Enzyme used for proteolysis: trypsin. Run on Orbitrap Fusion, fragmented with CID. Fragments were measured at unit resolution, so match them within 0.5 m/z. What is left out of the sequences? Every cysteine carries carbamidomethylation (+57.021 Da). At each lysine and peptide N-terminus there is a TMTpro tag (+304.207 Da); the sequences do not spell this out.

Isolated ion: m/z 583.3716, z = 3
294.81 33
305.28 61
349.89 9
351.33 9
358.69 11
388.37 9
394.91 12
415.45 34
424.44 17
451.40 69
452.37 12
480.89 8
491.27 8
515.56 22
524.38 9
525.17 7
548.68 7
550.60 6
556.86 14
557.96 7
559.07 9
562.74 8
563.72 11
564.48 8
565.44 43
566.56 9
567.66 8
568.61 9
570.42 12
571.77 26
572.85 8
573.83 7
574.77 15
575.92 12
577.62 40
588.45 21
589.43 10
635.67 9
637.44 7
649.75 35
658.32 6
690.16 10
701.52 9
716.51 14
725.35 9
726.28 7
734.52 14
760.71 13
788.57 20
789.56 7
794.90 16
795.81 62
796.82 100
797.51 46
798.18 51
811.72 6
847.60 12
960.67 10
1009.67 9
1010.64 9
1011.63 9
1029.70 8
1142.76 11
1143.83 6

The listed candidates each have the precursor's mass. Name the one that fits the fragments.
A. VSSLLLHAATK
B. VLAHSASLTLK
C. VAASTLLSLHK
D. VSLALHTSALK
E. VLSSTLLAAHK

Answer C: VAASTLLSLHK. Matched b and y ions by option: 4 for A, 5 for B, 13 for C, 10 for D and 5 for E.

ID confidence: 99%
Fragment ions: y2++ = 294.81; y3++ = 351.33; y4++ = 394.91; b6-H2O++ = 415.45; b6++ = 424.44; y1+ = 451.40; y1+ iso1 = 452.37; b7++ = 480.89; b8-H2O++ = 515.56; b8++ = 524.38; y2-H2O+ = 570.42; prec-H2O+++ = 577.62; y2+ = 588.45; y2+ iso1 = 589.43; y9++ = 637.44; b10++ = 649.75; y3+ = 701.52; b5-H2O+ = 716.51; b5+ = 734.52; y4+ = 788.57; y4+ iso1 = 789.56; b6+ = 847.60; b7+ = 960.67; b8-H2O+ = 1029.70; b9-H2O+ = 1142.76; b9-H2O+ iso1 = 1143.83